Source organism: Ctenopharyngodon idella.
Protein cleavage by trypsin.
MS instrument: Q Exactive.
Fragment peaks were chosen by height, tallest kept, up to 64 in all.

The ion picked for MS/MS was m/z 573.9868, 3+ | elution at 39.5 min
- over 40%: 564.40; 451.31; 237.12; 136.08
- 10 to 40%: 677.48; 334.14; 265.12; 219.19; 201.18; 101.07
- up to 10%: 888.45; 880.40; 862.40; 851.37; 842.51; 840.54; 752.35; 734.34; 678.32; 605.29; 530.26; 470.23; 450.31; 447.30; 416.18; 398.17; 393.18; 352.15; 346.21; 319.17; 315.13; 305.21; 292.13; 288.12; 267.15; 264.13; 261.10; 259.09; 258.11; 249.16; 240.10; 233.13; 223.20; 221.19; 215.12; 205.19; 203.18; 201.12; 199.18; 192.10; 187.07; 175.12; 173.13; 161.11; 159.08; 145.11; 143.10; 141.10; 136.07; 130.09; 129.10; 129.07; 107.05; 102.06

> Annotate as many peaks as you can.
101.07 → imm. Q
102.06 → imm. E
136.08 → imm. Y
159.08 → internal TG
173.13 → internal SL-CO
187.07 → internal GE
201.12 → internal SL
237.12 → a2
240.10 → internal EQ-H2O
258.11 → internal EQ
264.13 → internal QY-CO
265.12 → b2
288.12 → internal TGE
292.13 → internal QY
305.21 → intact tag
315.13 → internal GEQ
334.14 → b3-H2O
352.15 → b3
416.18 → internal TGEQ
451.31 → y1
564.40 → y2
605.29 → b6-H2O
677.48 → y3
734.34 → b7-H2O
752.35 → b7
840.54 → y4
862.40 → b8-H2O
880.40 → b8

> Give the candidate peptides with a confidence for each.
TYSLTGEQYILK(+304.21) 99%

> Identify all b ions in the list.
b2, b3, b7 and b8.

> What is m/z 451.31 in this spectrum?
The annotation at m/z 451.31 is y1, which stands for the last residue (K), charge 1+.